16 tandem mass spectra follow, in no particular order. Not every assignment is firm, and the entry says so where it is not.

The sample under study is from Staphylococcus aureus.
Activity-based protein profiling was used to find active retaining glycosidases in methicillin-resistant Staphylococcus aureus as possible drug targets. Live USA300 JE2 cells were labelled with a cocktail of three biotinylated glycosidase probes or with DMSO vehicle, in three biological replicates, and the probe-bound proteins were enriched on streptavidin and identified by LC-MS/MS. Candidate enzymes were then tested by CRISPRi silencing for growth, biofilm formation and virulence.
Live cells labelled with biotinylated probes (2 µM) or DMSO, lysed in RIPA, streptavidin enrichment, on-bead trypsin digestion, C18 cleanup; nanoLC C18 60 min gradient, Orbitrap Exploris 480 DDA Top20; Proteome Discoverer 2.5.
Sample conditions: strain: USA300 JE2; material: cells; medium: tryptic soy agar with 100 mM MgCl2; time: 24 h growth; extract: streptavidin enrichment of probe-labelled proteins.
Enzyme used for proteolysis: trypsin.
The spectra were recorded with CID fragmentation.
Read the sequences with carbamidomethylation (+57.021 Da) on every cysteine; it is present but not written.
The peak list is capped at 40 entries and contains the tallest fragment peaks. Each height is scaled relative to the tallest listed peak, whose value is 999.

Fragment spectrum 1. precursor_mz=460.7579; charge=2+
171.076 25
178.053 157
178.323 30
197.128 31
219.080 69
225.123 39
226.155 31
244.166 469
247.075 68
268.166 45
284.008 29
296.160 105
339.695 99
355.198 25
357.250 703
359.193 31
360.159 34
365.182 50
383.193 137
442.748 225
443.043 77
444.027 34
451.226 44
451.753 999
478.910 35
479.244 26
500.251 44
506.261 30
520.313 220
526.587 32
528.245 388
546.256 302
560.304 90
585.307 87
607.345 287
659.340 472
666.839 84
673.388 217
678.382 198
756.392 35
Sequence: ELASYLPK (prob. 99%)
Modifications: none | Calculated monoisotopic mass: 919.5015 Da | Precursor error: -0.3 ppm | Bonds covered: 5 of 7 | Protein's organism: Staphylococcus aureus
Matched peaks:
171.076 25 ?
178.053 157 ?
178.323 30 ?
197.128 31 ?
219.080 69 ?
225.123 39 b2-H2O
226.155 31 y2-H2O
244.166 469 y2
247.075 68 ?
268.166 45 ?
284.008 29 ?
296.160 105 b3-H2O
339.695 99 y6++
355.198 25 ?
357.250 703 y3
359.193 31 ?
360.159 34 ?
365.182 50 ?
383.193 137 b4-H2O
442.748 225 ?
443.043 77 ?
444.027 34 ?
451.226 44 ?
451.753 999 precursor-H2O++
478.910 35 ?
479.244 26 ?
500.251 44 ?
506.261 30 ?
520.313 220 y4
526.587 32 ?
528.245 388 ?
546.256 302 b5-H2O
560.304 90 ?
585.307 87 ?
607.345 287 y5
659.340 472 b6-H2O
666.839 84 ?
673.388 217 ?
678.382 198 y6
756.392 35 b7-H2O

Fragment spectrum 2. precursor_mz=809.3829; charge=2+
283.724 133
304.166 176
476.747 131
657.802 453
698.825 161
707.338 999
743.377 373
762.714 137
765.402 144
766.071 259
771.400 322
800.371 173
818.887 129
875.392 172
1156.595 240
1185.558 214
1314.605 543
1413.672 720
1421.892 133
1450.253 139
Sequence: DLLQCINDNVEVW (prob. 85%); else none of these (prob. 15%)
Modifications: only the fixed ones | Calculated monoisotopic mass: 1616.7505 Da | Precursor error: +0.5 ppm | Bonds covered: 4 of 12 | Peptide ends: one end was not made by the enzyme
Matched peaks:
283.724 133 ?
304.166 176 y2
476.747 131 ?
657.802 453 ?
698.825 161 ?
707.338 999 ?
743.377 373 b6
762.714 137 ?
765.402 144 ?
766.071 259 ?
771.400 322 ?
800.371 173 precursor-H2O++
818.887 129 ?
875.392 172 y7
1156.595 240 ?
1185.558 214 b10
1314.605 543 b11
1413.672 720 b12
1421.892 133 ?
1450.253 139 ?

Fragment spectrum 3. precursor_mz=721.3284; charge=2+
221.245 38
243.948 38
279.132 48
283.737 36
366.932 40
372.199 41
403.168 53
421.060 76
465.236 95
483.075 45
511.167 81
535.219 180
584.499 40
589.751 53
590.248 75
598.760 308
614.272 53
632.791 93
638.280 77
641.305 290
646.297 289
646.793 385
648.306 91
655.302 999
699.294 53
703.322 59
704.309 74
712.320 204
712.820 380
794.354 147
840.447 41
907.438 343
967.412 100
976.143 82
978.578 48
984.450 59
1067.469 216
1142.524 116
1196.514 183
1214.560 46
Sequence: NNAGTGHAALCELN (prob. 99%)
Modifications: only the fixed ones | Calculated monoisotopic mass: 1440.6416 Da | Precursor error: +0.5 ppm | Bonds covered: 7 of 13 | Protein's organism: Staphylococcus aureus | Peptide ends: one end was not made by the enzyme
Matched peaks:
221.245 38 ?
243.948 38 ?
279.132 48 ?
283.737 36 ?
366.932 40 ?
372.199 41 ?
403.168 53 LCE internal
421.060 76 ?
465.236 95 ?
483.075 45 ?
511.167 81 ?
535.219 180 y4
584.499 40 ?
589.751 53 b12-H2O++
590.248 75 b12-NH3++
598.760 308 b12++
614.272 53 ?
632.791 93 ?
638.280 77 ?
641.305 290 ?
646.297 289 b13-H2O++
646.793 385 b13-NH3++
648.306 91 y5
655.302 999 b13++
699.294 53 ?
703.322 59 ?
704.309 74 ?
712.320 204 precursor-H2O++
712.820 380 precursor-NH3++
794.354 147 b9
840.447 41 ?
907.438 343 b10
967.412 100 ?
976.143 82 ?
978.578 48 ?
984.450 59 y9
1067.469 216 b11
1142.524 116 y11
1196.514 183 b12
1214.560 46 ?

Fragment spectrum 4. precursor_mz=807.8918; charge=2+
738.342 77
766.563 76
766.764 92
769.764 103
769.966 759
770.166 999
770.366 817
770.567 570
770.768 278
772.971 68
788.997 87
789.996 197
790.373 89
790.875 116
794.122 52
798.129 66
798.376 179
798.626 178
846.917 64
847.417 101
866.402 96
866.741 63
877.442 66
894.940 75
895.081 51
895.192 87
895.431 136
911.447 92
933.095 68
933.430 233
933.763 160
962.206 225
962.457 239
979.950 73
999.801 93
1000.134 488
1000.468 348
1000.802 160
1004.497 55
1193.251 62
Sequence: HTDGVEVTTGPLGQGF (prob. 55%); else none of these (prob. 45%)
Matched peaks:
738.342 77 b7
766.563 76 ?
766.764 92 ?
769.764 103 ?
769.966 759 ?
770.166 999 ?
770.366 817 ?
770.567 570 ?
770.768 278 ?
772.971 68 ?
788.997 87 ?
789.996 197 ?
790.373 89 ?
790.875 116 ?
794.122 52 ?
798.129 66 ?
798.376 179 ?
798.626 178 ?
846.917 64 ?
847.417 101 ?
866.402 96 ?
866.741 63 ?
877.442 66 y9
894.940 75 ?
895.081 51 ?
895.192 87 ?
895.431 136 ?
911.447 92 ?
933.095 68 ?
933.430 233 ?
933.763 160 ?
962.206 225 ?
962.457 239 ?
979.950 73 ?
999.801 93 ?
1000.134 488 ?
1000.468 348 ?
1000.802 160 ?
1004.497 55 ?
1193.251 62 ?

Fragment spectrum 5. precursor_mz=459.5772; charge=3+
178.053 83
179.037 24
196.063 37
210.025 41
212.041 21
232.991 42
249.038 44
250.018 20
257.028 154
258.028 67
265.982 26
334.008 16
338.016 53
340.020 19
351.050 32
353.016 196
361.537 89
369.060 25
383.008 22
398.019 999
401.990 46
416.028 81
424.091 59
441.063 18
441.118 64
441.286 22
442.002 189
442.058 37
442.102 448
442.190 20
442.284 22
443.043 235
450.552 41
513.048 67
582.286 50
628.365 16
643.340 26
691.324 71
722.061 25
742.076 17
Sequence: VGVLSTAYNNKPN (prob. 35%); else none of these (prob. 65%)
Matched peaks:
178.053 83 ?
179.037 24 ?
196.063 37 ?
210.025 41 ?
212.041 21 ?
232.991 42 ?
249.038 44 ?
250.018 20 ?
257.028 154 ?
258.028 67 ?
265.982 26 ?
334.008 16 ?
338.016 53 ?
340.020 19 ?
351.050 32 ?
353.016 196 ?
361.537 89 ?
369.060 25 ?
383.008 22 ?
398.019 999 ?
401.990 46 ?
416.028 81 ?
424.091 59 ?
441.063 18 ?
441.118 64 ?
441.286 22 ?
442.002 189 ?
442.058 37 ?
442.102 448 ?
442.190 20 ?
442.284 22 ?
443.043 235 ?
450.552 41 ?
513.048 67 ?
582.286 50 ?
628.365 16 b7
643.340 26 ?
691.324 71 ?
722.061 25 ?
742.076 17 ?

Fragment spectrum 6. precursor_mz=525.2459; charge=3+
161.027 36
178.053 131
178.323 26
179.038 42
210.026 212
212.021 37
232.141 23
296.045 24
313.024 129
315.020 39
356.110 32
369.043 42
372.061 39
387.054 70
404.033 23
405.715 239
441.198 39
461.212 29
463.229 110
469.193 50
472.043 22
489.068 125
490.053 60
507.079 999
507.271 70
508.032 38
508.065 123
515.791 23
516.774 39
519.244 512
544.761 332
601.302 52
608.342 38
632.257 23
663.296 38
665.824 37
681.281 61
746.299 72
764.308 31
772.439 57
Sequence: QDEIYDIHVNN[Deamidated]GR (prob. 85%); else QDEIYDIHVN[Deamidated]NGR (prob. 15%)
The fragments leave the site open.
Modifications: deamidation on N11 | Calculated monoisotopic mass: 1572.7168 Da | Precursor error: -0.6 ppm | Bonds covered: 7 of 12 | Protein's organism: Staphylococcus aureus
Matched peaks (best match):
161.027 36 ?
178.053 131 ?
178.323 26 ?
179.038 42 ?
210.026 212 ?
212.021 37 ?
232.141 23 y2
296.045 24 ?
313.024 129 ?
315.020 39 ?
356.110 32 b3-NH3
369.043 42 ?
372.061 39 ?
387.054 70 ?
404.033 23 ?
405.715 239 y7++
441.198 39 ?
461.212 29 y4
463.229 110 y8++
469.193 50 b4-NH3
472.043 22 ?
489.068 125 ?
490.053 60 ?
507.079 999 ?
507.271 70 ?
508.032 38 ?
508.065 123 ?
515.791 23 ?
516.774 39 ?
519.244 512 precursor-H2O+++
544.761 332 y9++
601.302 52 y10++
608.342 38 ?
632.257 23 b5-NH3
663.296 38 ?
665.824 37 y11++
681.281 61 ?
746.299 72 b6-H2O
764.308 31 b6
772.439 57 ?

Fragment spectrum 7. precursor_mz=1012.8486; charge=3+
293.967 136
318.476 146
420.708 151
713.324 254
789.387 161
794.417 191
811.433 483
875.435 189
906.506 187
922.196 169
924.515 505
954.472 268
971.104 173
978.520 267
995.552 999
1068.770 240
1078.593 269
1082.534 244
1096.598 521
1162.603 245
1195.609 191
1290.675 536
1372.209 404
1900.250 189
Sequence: AATPTQAAVIATPDQYELLQQIQQYQF (prob. 90%)
Modifications: none | Calculated monoisotopic mass: 3035.5240 Da | Precursor error: -0.0 ppm | Bonds covered: 8 of 26 | Protein's organism: Staphylococcus aureus | Peptide ends: one end was not made by the enzyme
Matched peaks:
293.967 136 ?
318.476 146 ?
420.708 151 ?
713.324 254 y5
789.387 161 ?
794.417 191 ?
811.433 483 b9
875.435 189 ?
906.506 187 b10-H2O
922.196 169 ?
924.515 505 b10
954.472 268 y7
971.104 173 ?
978.520 267 b11-NH3
995.552 999 b11
1068.770 240 ?
1078.593 269 b12-H2O
1082.534 244 y8
1096.598 521 b12
1162.603 245 ?
1195.609 191 y9
1290.675 536 b14-H2O
1372.209 404 ?
1900.250 189 ?

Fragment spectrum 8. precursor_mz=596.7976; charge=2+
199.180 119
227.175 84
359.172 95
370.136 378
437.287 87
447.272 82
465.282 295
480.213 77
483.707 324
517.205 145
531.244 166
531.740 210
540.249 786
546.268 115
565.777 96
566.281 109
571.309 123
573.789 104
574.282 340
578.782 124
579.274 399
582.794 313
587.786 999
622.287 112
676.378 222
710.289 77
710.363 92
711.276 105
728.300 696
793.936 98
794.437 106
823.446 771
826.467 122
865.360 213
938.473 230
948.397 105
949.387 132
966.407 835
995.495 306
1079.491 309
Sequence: TGDIAIAAITSC (prob. 70%); else none of these (prob. 30%)
Matched peaks:
199.180 119 ?
227.175 84 ?
359.172 95 ?
370.136 378 ?
437.287 87 ?
447.272 82 ?
465.282 295 ?
480.213 77 y4
483.707 324 ?
517.205 145 ?
531.244 166 ?
531.740 210 ?
540.249 786 ?
546.268 115 ?
565.777 96 ?
566.281 109 ?
571.309 123 b6
573.789 104 ?
574.282 340 ?
578.782 124 ?
579.274 399 ?
582.794 313 ?
587.786 999 precursor-H2O++
622.287 112 y6
676.378 222 ?
710.289 77 ?
710.363 92 ?
711.276 105 ?
728.300 696 ?
793.936 98 ?
794.437 106 ?
823.446 771 ?
826.467 122 b9
865.360 213 ?
938.473 230 ?
948.397 105 ?
949.387 132 ?
966.407 835 ?
995.495 306 ?
1079.491 309 ?

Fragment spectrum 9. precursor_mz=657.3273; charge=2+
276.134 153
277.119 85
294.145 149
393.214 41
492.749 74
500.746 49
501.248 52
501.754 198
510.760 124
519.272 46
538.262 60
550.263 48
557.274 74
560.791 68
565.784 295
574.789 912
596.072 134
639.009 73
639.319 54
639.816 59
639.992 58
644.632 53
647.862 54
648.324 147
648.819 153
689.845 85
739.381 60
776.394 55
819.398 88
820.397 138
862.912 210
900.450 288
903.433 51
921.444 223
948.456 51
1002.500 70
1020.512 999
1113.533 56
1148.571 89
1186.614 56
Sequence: SIEAHPNATVQF (prob. 99%)
Modifications: none | Calculated monoisotopic mass: 1312.6412 Da | Precursor error: -0.9 ppm | Bonds covered: 7 of 11 | Protein's organism: Staphylococcus aureus | Peptide ends: one end was not made by the enzyme
Matched peaks:
276.134 153 y2-H2O
277.119 85 y2-NH3
294.145 149 y2
393.214 41 y3
492.749 74 y9++
500.746 49 ?
501.248 52 ?
501.754 198 b10-H2O++
510.760 124 b10++
519.272 46 ?
538.262 60 b5
550.263 48 ?
557.274 74 y10++
560.791 68 ?
565.784 295 b11-H2O++
574.789 912 b11++
596.072 134 ?
639.009 73 ?
639.319 54 ?
639.816 59 ?
639.992 58 ?
644.632 53 ?
647.862 54 ?
648.324 147 precursor-H2O++
648.819 153 precursor-NH3++
689.845 85 ?
739.381 60 ?
776.394 55 y7
819.398 88 ?
820.397 138 b8
862.912 210 ?
900.450 288 ?
903.433 51 b9-H2O
921.444 223 b9
948.456 51 ?
1002.500 70 b10-H2O
1020.512 999 b10
1113.533 56 y10
1148.571 89 b11
1186.614 56 ?

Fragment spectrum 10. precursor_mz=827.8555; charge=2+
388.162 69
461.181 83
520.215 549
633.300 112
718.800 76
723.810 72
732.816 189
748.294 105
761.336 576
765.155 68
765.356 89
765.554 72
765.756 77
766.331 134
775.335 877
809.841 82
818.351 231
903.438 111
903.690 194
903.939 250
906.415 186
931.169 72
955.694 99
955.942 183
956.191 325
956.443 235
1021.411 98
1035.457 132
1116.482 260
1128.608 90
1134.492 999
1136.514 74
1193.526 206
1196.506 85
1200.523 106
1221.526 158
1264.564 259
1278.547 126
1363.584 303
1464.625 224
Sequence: TDIEGMESLSHYWS (prob. 60%); else none of these (prob. 40%)
Matched peaks:
388.162 69 ?
461.181 83 ?
520.215 549 ?
633.300 112 ?
718.800 76 ?
723.810 72 ?
732.816 189 ?
748.294 105 ?
761.336 576 ?
765.155 68 ?
765.356 89 ?
765.554 72 ?
765.756 77 ?
766.331 134 b13-H2O++
775.335 877 b13++
809.841 82 ?
818.351 231 ?
903.438 111 ?
903.690 194 ?
903.939 250 ?
906.415 186 ?
931.169 72 ?
955.694 99 ?
955.942 183 ?
956.191 325 ?
956.443 235 ?
1021.411 98 ?
1035.457 132 ?
1116.482 260 ?
1128.608 90 ?
1134.492 999 ?
1136.514 74 ?
1193.526 206 ?
1196.506 85 y10
1200.523 106 b11
1221.526 158 ?
1264.564 259 ?
1278.547 126 ?
1363.584 303 b12
1464.625 224 ?

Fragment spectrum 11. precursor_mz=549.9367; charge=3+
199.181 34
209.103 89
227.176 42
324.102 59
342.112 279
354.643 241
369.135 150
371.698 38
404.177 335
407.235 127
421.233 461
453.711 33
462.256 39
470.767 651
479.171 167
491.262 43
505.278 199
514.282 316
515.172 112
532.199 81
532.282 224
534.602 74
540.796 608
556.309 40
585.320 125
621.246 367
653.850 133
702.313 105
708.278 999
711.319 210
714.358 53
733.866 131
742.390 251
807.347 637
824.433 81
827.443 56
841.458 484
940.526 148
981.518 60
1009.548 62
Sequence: unidentified

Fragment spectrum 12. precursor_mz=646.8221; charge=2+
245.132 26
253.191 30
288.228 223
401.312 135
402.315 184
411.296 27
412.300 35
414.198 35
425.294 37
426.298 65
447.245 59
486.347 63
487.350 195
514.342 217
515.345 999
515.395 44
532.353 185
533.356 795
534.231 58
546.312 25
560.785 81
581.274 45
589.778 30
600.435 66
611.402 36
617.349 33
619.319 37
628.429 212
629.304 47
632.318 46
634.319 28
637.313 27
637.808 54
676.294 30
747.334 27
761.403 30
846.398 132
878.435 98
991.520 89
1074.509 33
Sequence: VDFENAAVDLSL (prob. 90%)
Modifications: none | Calculated monoisotopic mass: 1291.6296 Da | Precursor error: +0.0 ppm | Bonds covered: 4 of 11 | Peptide ends: one end was not made by the enzyme
Matched peaks:
245.132 26 ?
253.191 30 ?
288.228 223 ?
401.312 135 ?
402.315 184 ?
411.296 27 ?
412.300 35 ?
414.198 35 ?
425.294 37 ?
426.298 65 ?
447.245 59 y4
486.347 63 ?
487.350 195 ?
514.342 217 ?
515.345 999 ?
515.395 44 ?
532.353 185 ?
533.356 795 ?
534.231 58 ?
546.312 25 y5
560.785 81 ?
581.274 45 ?
589.778 30 ?
600.435 66 ?
611.402 36 ?
617.349 33 y6
619.319 37 ?
628.429 212 ?
629.304 47 ?
632.318 46 ?
634.319 28 ?
637.313 27 ?
637.808 54 ?
676.294 30 b6
747.334 27 b7
761.403 30 ?
846.398 132 b8
878.435 98 ?
991.520 89 ?
1074.509 33 b10

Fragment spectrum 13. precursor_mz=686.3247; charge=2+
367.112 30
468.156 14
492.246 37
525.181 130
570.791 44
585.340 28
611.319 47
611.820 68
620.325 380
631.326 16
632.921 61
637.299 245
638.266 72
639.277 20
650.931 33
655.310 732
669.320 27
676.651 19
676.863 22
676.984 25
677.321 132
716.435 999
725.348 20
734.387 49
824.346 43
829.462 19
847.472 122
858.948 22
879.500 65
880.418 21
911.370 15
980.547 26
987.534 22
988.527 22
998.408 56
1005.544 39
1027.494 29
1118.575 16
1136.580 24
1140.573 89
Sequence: FIISSWLGTMGC (prob. 99%)
Modifications: only the fixed ones | Calculated monoisotopic mass: 1370.6363 Da | Precursor error: -1.0 ppm | Bonds covered: 8 of 11 | Peptide ends: one end was not made by the enzyme
Matched peaks:
367.112 30 y3
468.156 14 y4
492.246 37 ?
525.181 130 y5
570.791 44 ?
585.340 28 ?
611.319 47 ?
611.820 68 ?
620.325 380 ?
631.326 16 ?
632.921 61 ?
637.299 245 ?
638.266 72 y6
639.277 20 ?
650.931 33 ?
655.310 732 ?
669.320 27 ?
676.651 19 ?
676.863 22 ?
676.984 25 ?
677.321 132 precursor-H2O++
716.435 999 ?
725.348 20 ?
734.387 49 b6
824.346 43 y7
829.462 19 b7-H2O
847.472 122 b7
858.948 22 ?
879.500 65 ?
880.418 21 ?
911.370 15 y8
980.547 26 ?
987.534 22 b9-H2O
988.527 22 ?
998.408 56 y9
1005.544 39 b9
1027.494 29 ?
1118.575 16 b10-H2O
1136.580 24 b10
1140.573 89 ?

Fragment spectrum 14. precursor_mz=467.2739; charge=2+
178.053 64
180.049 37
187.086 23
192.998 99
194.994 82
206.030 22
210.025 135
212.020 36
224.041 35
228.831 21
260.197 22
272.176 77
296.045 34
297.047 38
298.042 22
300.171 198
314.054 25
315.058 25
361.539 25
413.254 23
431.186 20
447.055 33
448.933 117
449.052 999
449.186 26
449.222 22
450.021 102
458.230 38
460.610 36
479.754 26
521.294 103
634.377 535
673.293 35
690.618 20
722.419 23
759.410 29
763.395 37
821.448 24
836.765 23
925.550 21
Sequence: not identified

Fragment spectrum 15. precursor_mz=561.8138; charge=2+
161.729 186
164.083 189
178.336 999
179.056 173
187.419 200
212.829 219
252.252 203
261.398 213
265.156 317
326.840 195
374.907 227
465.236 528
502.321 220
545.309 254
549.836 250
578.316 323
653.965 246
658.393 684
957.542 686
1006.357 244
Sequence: FLGNIIAEVF (prob. 80%); else none of these (prob. 20%)
Matched peaks:
161.729 186 ?
164.083 189 ?
178.336 999 ?
179.056 173 ?
187.419 200 ?
212.829 219 ?
252.252 203 ?
261.398 213 ?
265.156 317 y2
326.840 195 ?
374.907 227 ?
465.236 528 y4
502.321 220 ?
545.309 254 b5
549.836 250 ?
578.316 323 y5
653.965 246 ?
658.393 684 b6
957.542 686 b9
1006.357 244 ?

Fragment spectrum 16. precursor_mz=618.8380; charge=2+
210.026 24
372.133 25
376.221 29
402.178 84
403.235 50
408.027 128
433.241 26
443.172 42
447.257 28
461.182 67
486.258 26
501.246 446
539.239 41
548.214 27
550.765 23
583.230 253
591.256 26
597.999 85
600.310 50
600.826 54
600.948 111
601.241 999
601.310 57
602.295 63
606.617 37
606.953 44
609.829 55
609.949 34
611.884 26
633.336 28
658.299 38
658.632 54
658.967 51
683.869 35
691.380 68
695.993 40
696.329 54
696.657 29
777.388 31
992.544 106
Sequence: MISTITMVGVGK (prob. 50%); else none of these (prob. 50%)
Matched peaks:
210.026 24 ?
372.133 25 ?
376.221 29 ?
402.178 84 ?
403.235 50 ?
408.027 128 ?
433.241 26 ?
443.172 42 ?
447.257 28 ?
461.182 67 ?
486.258 26 ?
501.246 446 ?
539.239 41 ?
548.214 27 ?
550.765 23 ?
583.230 253 ?
591.256 26 ?
597.999 85 ?
600.310 50 ?
600.826 54 ?
600.948 111 ?
601.241 999 ?
601.310 57 ?
602.295 63 ?
606.617 37 ?
606.953 44 ?
609.829 55 precursor-H2O++
609.949 34 ?
611.884 26 ?
633.336 28 ?
658.299 38 ?
658.632 54 ?
658.967 51 ?
683.869 35 ?
691.380 68 y7
695.993 40 ?
696.329 54 ?
696.657 29 ?
777.388 31 ?
992.544 106 y10